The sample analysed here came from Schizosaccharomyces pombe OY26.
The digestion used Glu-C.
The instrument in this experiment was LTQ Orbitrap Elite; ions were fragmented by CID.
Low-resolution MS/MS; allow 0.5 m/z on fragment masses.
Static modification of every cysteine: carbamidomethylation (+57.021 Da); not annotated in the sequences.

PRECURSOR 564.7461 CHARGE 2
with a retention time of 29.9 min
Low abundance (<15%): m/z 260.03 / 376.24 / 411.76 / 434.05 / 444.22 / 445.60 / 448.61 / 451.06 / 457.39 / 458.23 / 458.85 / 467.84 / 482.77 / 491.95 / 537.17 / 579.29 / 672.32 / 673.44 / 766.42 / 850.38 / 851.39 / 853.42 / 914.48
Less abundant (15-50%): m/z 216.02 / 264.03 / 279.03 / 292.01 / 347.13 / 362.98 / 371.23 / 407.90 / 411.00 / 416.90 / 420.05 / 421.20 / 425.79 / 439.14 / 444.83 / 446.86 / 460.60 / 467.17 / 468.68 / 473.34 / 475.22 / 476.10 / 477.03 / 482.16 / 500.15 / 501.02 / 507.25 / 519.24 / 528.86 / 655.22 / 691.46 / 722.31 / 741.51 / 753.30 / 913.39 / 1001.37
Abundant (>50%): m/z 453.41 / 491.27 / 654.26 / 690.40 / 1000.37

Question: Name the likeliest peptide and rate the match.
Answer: KSCVSKCME
How sure: 0.99

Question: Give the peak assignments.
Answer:
- b2, 216.02
- y2, 279.03
- b3, 376.24
- y3, 439.14
- y7++, 457.39
- b4-NH3, 458.23
- b4, 475.22
- b4 isotope, 476.10
- b8++, 491.27
- y5, 654.26
- y5 isotope, 655.22
- b6-H2O, 672.32
- b6, 690.40
- b6 isotope, 691.46
- y6, 753.30
- b7, 850.38
- y7, 913.39
- y7 isotope, 914.48
- y8, 1000.37
- y8 isotope, 1001.37

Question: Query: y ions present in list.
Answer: y2, y3, y5, y6, y7 and y8.

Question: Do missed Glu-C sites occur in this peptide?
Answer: No, none.

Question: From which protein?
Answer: Mitochondrial import inner membrane translocase subunit tim13 (tim13, Q10481), residues 62 to 70.

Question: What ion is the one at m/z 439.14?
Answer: m/z: 439.14 | Ion: y3 | Description: the last 3 residues (CME), charge 1+